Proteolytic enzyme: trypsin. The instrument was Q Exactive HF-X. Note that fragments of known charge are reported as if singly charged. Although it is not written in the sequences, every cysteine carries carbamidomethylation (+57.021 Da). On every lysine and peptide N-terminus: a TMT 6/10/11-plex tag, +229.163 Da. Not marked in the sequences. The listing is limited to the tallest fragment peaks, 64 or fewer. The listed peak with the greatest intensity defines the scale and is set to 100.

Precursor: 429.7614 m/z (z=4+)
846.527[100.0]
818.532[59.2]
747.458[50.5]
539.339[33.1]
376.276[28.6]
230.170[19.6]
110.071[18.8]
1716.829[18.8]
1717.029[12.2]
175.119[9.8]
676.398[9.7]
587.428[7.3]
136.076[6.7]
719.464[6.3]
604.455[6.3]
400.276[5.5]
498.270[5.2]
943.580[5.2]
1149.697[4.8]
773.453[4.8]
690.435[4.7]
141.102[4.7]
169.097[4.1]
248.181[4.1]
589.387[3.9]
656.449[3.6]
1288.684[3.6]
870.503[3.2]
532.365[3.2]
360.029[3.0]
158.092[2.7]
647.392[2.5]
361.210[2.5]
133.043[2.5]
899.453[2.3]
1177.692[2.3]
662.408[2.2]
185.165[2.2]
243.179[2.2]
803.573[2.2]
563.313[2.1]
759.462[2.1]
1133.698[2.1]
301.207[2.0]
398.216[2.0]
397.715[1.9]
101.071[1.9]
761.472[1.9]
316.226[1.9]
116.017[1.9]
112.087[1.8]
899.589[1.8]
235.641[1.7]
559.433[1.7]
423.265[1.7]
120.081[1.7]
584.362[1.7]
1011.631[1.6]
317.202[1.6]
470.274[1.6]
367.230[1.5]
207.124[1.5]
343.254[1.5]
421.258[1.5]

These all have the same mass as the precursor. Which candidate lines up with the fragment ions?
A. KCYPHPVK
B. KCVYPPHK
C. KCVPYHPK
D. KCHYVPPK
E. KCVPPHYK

E fits best. Count the b and y ions that match: 3 for A, 5 for B, 7 for C, 3 for D and 10 for E.

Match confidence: 99%
Interpreted peaks: imm(H) at 110.071 | imm(C(cam)) at 133.043 | imm(Y) at 136.076 | intact tag at 230.170 | y1 at 376.276 | y2 at 539.339 | a1 at 559.433 | b1 at 587.428 | y3 at 676.398 | a2 at 719.464 | b2 at 747.458 | y4 at 773.453 | a3 at 818.532 | b3 at 846.527 | y5 at 870.503 | b4 at 943.580 | a6 at 1149.697 | b6 at 1177.692